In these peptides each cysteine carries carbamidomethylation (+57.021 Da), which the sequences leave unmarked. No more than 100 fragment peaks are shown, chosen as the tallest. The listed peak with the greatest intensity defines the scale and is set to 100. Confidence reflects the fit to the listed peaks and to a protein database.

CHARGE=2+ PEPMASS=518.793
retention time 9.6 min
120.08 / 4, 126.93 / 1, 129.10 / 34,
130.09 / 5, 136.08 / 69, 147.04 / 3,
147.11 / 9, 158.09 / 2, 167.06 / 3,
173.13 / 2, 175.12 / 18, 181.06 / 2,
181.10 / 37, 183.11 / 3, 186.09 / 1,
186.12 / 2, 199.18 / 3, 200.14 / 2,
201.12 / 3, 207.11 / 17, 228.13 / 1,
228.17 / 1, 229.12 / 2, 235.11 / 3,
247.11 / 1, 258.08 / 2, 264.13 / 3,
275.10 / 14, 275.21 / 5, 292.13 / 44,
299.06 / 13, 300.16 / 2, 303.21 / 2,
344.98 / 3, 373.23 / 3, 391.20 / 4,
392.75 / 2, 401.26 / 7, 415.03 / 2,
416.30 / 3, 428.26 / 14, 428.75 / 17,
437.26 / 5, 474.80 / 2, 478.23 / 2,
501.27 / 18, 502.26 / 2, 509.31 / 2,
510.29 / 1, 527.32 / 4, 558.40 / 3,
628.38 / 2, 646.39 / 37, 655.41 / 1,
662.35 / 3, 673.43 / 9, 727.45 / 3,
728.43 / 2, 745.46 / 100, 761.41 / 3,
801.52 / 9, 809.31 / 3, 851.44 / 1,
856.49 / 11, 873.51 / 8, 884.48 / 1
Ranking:
- YQVETLKR - 99%
Molecular formula: C46H77N13O14
Theoretical neutral mass: 1035.5713 Da
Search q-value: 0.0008
Source protein: arginine--tRNA ligase (rars, A0A2B4RAG5)
Measured neutral mass: 1035.571 Da
Residues the ladder does not order: E4-T5
Explained peaks: 175.12 is y1; 303.21 is y2; 416.30 is y3; 646.39 is y5; 745.46 is y6; 373.23 is y6²⁺; 873.51 is y7; 437.26 is y7²⁺; 292.13 is b2; 391.20 is b3; 158.09 is y1-NH3; 628.38 is y5-H2O; 727.45 is y6-H2O; 728.43 is y6-NH3; 856.49 is y7-NH3; 428.26 is y7-H2O²⁺; 428.75 is y7-NH3²⁺; 275.10 is b2-NH3; 264.13 is a2; 200.14 is int(QV-CO); 201.12 is int(VE-CO); 228.13 is int(QV); 229.12 is int(VE); 136.08 is imm. Y

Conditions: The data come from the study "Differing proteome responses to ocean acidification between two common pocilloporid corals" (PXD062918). The sample was taken from Stylophora pistillata. The sample: material: whole body tissue; treatment: seawater pCO2 ~940 ppm; time: 62 days; medium: seawater at 28 C; method: Q Exactive HF, label-free. The protease used was trypsin. The peptide ions were fragmented by HCD.